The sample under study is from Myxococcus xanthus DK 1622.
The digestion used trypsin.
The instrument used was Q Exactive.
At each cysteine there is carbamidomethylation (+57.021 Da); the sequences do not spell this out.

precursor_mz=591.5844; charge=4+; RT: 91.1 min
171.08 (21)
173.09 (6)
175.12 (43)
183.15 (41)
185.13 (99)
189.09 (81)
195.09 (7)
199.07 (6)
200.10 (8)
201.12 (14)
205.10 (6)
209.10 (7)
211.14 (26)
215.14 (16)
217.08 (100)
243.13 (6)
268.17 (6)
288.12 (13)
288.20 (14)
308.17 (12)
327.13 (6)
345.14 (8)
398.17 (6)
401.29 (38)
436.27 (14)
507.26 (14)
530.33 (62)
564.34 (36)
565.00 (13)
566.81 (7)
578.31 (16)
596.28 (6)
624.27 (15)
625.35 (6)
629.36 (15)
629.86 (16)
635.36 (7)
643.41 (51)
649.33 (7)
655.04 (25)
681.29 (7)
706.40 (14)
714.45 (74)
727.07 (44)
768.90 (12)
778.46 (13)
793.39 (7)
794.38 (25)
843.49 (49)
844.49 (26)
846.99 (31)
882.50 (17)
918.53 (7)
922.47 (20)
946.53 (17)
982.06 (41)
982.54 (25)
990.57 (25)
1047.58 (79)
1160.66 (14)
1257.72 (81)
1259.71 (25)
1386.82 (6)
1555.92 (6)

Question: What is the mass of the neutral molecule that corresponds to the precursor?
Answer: The m/z less the proton mass (1.00728), all multiplied by 4, is 2362.308 Da.

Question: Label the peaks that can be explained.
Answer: {"175.12": "y1 +R", "288.20": "y2 +L", "401.29": "y3 +L", "530.33": "y4 +E", "643.41": "y5 +L", "714.45": "y6 +A", "843.49": "y7 +E", "990.57": "y8 +F", "1047.58": "y9 +G", "1160.66": "y10 +L", "1257.72": "y11 +P", "629.36": "y11(2+)", "1555.92": "y14 +GLK", "778.46": "y14(2+)", "846.99": "y15(2+) +H", "565.00": "y15(3+)", "882.50": "y16(2+) +A", "946.53": "y18(2+) +GA", "982.06": "y19(2+) +A", "655.04": "y19(3+)", "727.07": "y21(3+) +SE", "185.13": "b2 +AL", "183.15": "int PL-CO", "189.09": "int SE-CO", "195.09": "int HG", "199.07": "int SE-H2O", "200.10": "int AGA", "201.12": "int LS", "205.10": "int GF", "209.10": "int AH", "211.14": "int PL", "215.14": "int LE-CO", "217.08": "int SE", "243.13": "int LE", "268.17": "int PLG", "288.12": "int SEA", "308.17": "int HGL", "345.14": "int SEAG", "436.27": "int HGLK", "629.86": "y11(2+)+i"}

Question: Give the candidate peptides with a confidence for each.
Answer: ALSEAGAAHGLKPLGFEALELLR
ID confidence: 0.99